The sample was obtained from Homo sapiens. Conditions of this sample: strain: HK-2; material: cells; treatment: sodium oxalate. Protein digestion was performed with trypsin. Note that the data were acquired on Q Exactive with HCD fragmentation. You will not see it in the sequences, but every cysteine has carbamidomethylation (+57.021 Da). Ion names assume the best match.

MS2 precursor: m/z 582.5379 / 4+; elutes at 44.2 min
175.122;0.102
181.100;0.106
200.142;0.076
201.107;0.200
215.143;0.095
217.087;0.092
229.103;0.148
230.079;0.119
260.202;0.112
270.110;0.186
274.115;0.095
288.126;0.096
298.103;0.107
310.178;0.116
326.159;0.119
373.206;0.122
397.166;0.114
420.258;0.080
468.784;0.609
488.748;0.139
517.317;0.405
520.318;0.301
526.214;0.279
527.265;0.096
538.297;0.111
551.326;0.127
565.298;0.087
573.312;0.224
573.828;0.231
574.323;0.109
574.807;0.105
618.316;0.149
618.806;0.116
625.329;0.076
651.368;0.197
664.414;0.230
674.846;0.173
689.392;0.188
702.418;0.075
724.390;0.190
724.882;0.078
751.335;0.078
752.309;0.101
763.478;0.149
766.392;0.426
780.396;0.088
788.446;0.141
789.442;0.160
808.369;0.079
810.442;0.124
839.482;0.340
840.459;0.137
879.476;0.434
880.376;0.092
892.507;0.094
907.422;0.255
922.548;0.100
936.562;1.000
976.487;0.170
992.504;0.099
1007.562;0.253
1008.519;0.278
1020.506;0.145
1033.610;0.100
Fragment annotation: y1+ = 175.122 | b3+ = 397.166 | y8++ = 488.748 | b4+ = 526.214 | y4+ = 538.297 | y5+ = 625.329 | y11++ = 674.846 | y6+ = 724.390 | b6+ = 752.309 | b7+ = 880.376 | y8+ = 976.487
ID: CHVEPEQVICVHDVSSIYR, probability 0.90
Formula: C99H155N29O32S2; Protein match: CTP synthase 1 (CTPS1, P17812); Protein positions: 234-252; Protein's organism: Homo sapiens; Order not fixed by the main ion series: C1-V3, P5-E6, I9-V11, H12-D13, S16-Y18